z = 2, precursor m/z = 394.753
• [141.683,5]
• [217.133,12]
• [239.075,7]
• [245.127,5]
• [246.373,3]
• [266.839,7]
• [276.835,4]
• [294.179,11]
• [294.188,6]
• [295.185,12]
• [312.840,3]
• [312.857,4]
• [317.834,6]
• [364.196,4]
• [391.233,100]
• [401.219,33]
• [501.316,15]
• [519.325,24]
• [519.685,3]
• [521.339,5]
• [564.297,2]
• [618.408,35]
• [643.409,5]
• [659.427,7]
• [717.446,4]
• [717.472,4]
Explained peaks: y_3 at 391.23, y_5 at 618.41, y_4 at 519.33, y_4-H2O at 501.32, int(PF-CO) at 217.13, y_2 at 294.18, int(PF) at 245.13, y_6 at 717.47
Proposed sequence: AVVKPFK
Confidence in the match: 99%
Mods: none
Formula: C39H65N9O8
Calculated mass: 787.4956 Da
Source protein: Nitrogen regulatory protein P-II (glnK, A0A0H3C7U8)
Protein positions: 6-12
Observed mass: 787.491 Da
Cleavage: one end was not made by the enzyme

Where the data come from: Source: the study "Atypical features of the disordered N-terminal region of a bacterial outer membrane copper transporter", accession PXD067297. Sample species: Caulobacter vibrioides NA1000. Recorded for this sample: strain: NA1000; medium: PYE. Cleavage enzyme: trypsin. Which instrument? timsTOF Pro.